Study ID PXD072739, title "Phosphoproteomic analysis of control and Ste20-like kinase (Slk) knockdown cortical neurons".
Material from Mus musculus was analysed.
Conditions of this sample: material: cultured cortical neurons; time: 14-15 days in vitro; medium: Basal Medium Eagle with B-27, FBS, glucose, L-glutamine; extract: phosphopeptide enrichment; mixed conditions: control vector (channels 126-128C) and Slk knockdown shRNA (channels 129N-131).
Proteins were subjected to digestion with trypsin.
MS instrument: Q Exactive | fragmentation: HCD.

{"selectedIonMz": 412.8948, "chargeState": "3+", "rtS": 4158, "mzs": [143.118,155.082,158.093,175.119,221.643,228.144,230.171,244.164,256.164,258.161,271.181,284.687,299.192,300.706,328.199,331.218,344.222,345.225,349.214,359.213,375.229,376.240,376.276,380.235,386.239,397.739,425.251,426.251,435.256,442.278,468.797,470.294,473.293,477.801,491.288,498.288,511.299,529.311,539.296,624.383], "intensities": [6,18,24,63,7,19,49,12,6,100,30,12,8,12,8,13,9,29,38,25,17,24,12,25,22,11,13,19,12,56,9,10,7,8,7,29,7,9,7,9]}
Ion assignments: {"175.119": "y1", "345.225": "y3", "442.278": "y4", "221.643": "y4 2+", "359.213": "b1", "258.161": "b2 2+", "158.093": "y1-NH3", "328.199": "y3-NH3", "425.251": "y4-NH3", "511.299": "y5-H3PO4", "624.383": "y6-H3PO4", "498.288": "b2-NH3", "349.214": "b4-H3PO4 2+", "397.739": "b5-H3PO4 2+", "426.251": "b6-H3PO4 2+", "331.218": "a1", "380.235": "precursor-H3PO4 3+", "155.082": "PG internal", "230.171": "tag ion"}
Best hit: [TMT6plex]-ERIS[Phospho]PGIR (very high, 99%)
Chemical formula: C47[13C]4H91N15[15N]O17P
Calculated mass: 1235.6590 Da
Precursor mass error: +2.9 ppm
Explained intensity: 68%
Bonds covered: 5 of 7
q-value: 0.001
Protein: Histone deacetylase 9 (Hdac9, Q99N13)
Protein's organism: Mus musculus
Precursor neutral mass: 1235.663 Da
Stretches of unproven order: I3-S4, G6-I7